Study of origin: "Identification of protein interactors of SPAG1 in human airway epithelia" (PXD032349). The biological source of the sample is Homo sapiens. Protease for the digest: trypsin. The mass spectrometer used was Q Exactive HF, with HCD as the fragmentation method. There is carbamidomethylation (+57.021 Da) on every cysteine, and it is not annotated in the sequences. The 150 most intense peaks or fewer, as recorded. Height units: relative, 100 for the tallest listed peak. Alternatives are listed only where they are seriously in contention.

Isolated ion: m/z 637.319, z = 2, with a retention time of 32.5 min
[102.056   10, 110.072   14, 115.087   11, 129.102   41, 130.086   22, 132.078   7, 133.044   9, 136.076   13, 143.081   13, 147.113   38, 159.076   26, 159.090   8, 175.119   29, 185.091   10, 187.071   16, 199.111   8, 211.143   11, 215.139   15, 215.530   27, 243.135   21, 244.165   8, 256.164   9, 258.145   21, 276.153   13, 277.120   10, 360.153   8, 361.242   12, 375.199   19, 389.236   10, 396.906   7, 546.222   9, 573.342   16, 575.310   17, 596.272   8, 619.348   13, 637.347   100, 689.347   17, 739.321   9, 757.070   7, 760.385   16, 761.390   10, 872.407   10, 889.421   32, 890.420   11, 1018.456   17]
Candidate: AALEEANGEIEK
Confidence in the match: 0.99
Molecular formula: C53H88N14O22 | Share of listed intensity explained: 54% | Cleavages seen: 9 of 11 | Protein's organism: Homo sapiens | Neutral mass: 1272.623 Da | Order taken from the database: G8-E9
Ion assignments:
y1	147.113
y2	276.153
y3	389.236
y5	575.310
y6	689.347
y7	760.385
y8	889.421
y9	1018.456
b2	143.081
b3	256.164
y1-H2O	129.102
y1-NH3	130.086
y2-H2O	258.145
y8-NH3	872.407
b8-NH3	739.321
a2	115.087
GE-CO internal	159.076
GE internal	187.071
LE-CO internal	215.139
LE internal	243.135
immonium E	102.056
y7 isotope	761.390
y8 isotope	890.420